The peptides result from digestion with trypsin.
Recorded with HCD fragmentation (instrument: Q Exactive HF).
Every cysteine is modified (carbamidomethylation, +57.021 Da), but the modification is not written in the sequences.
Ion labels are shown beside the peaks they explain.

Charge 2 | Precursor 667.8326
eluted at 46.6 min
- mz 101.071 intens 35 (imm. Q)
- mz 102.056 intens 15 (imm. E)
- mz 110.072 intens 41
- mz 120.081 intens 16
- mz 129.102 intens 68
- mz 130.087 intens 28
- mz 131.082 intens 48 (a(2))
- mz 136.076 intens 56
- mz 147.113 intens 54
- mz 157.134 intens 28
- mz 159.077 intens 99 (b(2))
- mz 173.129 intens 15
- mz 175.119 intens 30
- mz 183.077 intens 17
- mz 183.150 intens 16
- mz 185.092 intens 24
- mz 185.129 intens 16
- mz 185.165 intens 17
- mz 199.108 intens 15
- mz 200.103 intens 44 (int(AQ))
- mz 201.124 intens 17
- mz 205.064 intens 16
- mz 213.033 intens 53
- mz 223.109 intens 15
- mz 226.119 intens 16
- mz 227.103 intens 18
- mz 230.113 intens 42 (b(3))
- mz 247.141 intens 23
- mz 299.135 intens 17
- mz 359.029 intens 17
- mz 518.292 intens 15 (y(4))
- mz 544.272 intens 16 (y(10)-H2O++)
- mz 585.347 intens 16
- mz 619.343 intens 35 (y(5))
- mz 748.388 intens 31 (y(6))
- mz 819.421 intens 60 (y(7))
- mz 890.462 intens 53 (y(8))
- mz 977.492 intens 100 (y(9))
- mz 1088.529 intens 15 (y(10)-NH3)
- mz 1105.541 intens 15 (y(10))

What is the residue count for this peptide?
Residues: 13.

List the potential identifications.
SAAQSAAETRTEL
Posterior probability: 99%

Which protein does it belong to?
fumarate reductase (NADH) (CELE_F48E8.3, Q09567, Caenorhabditis elegans), residues 481 to 493.

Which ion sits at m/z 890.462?
m/z 890.462 corresponds to y(8), i.e. the last 8 residues (AAETRTEL), charge 1+.

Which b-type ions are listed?
b2 and b3.

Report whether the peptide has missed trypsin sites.
1 missed: after R10.